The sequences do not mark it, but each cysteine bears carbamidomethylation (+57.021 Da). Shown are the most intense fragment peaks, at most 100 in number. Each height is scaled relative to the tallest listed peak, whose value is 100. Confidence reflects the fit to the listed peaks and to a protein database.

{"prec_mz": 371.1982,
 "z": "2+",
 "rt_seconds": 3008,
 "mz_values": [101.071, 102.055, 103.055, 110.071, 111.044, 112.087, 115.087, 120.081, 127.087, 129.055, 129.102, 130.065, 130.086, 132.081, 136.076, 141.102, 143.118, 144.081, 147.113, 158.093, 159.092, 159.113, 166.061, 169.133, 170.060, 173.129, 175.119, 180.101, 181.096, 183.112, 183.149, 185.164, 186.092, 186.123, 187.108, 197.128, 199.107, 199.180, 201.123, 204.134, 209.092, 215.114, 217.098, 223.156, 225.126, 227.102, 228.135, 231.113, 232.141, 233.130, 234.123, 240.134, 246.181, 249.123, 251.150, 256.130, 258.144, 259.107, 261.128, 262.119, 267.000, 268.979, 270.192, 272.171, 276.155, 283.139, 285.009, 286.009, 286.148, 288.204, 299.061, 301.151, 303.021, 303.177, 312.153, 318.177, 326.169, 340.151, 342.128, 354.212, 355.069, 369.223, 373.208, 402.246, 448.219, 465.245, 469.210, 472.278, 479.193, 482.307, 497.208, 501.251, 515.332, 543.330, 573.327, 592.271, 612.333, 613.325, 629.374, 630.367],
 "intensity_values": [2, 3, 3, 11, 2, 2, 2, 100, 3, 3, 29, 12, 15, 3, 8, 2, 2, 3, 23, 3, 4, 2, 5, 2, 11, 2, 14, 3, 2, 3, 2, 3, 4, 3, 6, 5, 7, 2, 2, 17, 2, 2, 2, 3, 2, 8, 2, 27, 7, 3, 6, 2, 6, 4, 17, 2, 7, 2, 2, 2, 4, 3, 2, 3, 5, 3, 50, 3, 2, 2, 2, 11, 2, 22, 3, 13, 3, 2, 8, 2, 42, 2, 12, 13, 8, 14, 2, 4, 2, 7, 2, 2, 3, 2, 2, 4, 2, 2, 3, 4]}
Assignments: 175.119 [y1], 232.141 [y2], 303.177 [y3], 402.246 [y4], 515.332 [y5], 340.151 [b3], 158.093 [y1-NH3], 215.114 [y2-NH3], 286.148 [y3-NH3], 613.325 [y6-NH3], 312.153 [a3], 101.071 [immonium Q], 112.087 [immonium R-NH3]
Top candidate: [Gln->pyro-Glu]-QDIVAGR, probability 90%
Modifications: cyclisation to pyroglutamate on the N-terminus; Theoretical neutral mass: 740.3817 Da; Mass error: +0.2 ppm; Explained intensity: 11%; Backbone bonds with an ion: 5 of 6; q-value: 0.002; Source protein: Protein 4.1 (Epb41, P48193); Protein positions: 312-318; Order taken from the database: Q1-D2

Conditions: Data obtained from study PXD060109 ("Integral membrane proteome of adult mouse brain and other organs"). Sample origin: Mus musculus. The sample: genotype: wild type; material: lung; extract: integral membrane fraction (carbonate-extracted); time: adult. The digest was prepared with trypsin.